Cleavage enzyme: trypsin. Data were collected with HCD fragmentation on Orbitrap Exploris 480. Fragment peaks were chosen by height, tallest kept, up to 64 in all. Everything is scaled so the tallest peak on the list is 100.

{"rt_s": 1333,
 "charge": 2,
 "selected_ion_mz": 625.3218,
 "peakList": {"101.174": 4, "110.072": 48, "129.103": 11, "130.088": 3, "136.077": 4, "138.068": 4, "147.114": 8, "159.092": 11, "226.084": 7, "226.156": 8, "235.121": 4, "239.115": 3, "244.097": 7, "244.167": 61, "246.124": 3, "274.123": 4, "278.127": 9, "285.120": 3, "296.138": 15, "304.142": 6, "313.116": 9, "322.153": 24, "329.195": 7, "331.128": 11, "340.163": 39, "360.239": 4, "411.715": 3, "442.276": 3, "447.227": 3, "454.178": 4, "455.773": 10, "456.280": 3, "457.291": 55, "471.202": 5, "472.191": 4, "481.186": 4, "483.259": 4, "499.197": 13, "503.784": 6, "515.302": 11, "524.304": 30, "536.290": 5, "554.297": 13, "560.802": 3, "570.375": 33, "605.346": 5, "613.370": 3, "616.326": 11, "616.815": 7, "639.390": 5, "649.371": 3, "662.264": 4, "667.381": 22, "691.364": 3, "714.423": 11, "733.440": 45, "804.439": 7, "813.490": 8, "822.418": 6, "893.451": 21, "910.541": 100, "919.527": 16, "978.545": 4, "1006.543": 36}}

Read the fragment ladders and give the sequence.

Precursor m/z = 625.3218, charge = 2+, neutral mass = 1248.629 Da.

We read the y series from the C-terminus, starting from water plus a proton (19.018):
y1 147.114: +128.096 = K
y3 360.239: +213.125 = a gap that fits G + R, or N + V (order open)
y4 457.291: +97.052 = P
y5 570.375: +113.084 = L/I
y6 733.440: +163.065 = Y
y7 919.527: +186.087 = W
y8 1006.543: +87.016 = S
Subtract the last y ion from the whole peptide (MH+): 243.09 = a gap that fits D + Q, or E + N, or G + W (order open)

From a start of one proton (1.007), the b ions read from the N-terminal end:
b2 244.097: +243.090 = a gap that fits D + Q, or E + N, or G + W (order open)
b3 331.128: +87.031 = S

So far the sequence reads <243.090>SWYLP<213.125>K, with masses in place of the unread parts. Each L may be isoleucine.

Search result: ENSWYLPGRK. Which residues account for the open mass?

243.090: EN, 243.086 by calculation
213.125: GR, 213.123 by calculation
Peptide mass: 1248.625 Da (calculated).

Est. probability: 99%
Peaks accounted for: y1-H2O = 129.103 | y1-NH3 = 130.088 | immonium Y = 136.077 | y1 = 147.114 | immonium W = 159.092 | b2-H2O = 226.084 | b2 = 244.097 | b3-H2O = 313.116 | b3 = 331.128 | y3 = 360.239 | y4 = 457.291 | b4-H2O = 499.197 | y8++ = 503.784 | y9++ = 560.802 | y5 = 570.375 | precursor-H2O++ = 616.326 | precursor-NH3++ = 616.815 | b5-H2O = 662.264 | y6 = 733.440 | y7 = 919.527 | y8 = 1006.543